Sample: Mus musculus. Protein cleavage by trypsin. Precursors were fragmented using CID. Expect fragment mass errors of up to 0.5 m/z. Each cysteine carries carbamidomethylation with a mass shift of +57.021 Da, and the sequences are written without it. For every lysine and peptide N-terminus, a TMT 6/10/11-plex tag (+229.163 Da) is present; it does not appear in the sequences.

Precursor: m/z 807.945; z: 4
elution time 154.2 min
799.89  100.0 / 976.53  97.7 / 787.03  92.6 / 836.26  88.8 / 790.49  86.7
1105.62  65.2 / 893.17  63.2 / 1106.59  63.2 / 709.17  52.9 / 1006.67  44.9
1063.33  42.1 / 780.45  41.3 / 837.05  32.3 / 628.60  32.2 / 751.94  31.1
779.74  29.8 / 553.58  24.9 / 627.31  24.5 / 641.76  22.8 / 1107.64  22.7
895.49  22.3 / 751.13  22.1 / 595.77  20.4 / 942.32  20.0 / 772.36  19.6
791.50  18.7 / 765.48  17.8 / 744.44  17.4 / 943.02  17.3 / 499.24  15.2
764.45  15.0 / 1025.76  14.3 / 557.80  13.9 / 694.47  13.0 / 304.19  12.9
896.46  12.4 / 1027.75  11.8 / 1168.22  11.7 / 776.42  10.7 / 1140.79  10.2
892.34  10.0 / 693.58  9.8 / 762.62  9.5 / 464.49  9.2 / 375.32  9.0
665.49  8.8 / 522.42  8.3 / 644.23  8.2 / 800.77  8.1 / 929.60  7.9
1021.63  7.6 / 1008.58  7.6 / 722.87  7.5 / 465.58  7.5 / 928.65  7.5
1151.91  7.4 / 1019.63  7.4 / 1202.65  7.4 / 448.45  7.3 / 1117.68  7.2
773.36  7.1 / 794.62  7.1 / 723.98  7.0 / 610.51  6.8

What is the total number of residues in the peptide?
It has 24 residues.

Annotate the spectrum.
304.19,y2 +ER
895.49,y7
448.45,y7^2+
1008.58,y8 +L
1105.62,y9 +P
553.58,y9^2+
928.65,b4
522.42,b5^2+ +D
644.23,b7^2+ +EN
693.58,b8^2+ +V
751.13,b9^2+ +D
892.34,b12^2+ +GLL
942.32,b13^2+ +V
1025.76,b5-18
779.74,b10^2+ or y13^2+
836.26,b11^2+ or y14^2+
896.46,y7 isotope

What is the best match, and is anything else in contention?
KLNNDENVDGLLVQLPLPEHIDER
Match probability: 95%

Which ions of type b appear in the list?
b4, b5, b7, b8, b9, b12 and b13.

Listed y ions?
y2, y7, y8 and y9.

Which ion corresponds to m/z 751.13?
The signal at m/z 751.13 is annotated b9^2+: the first 9 residues (KLNNDENVD), charge 2+.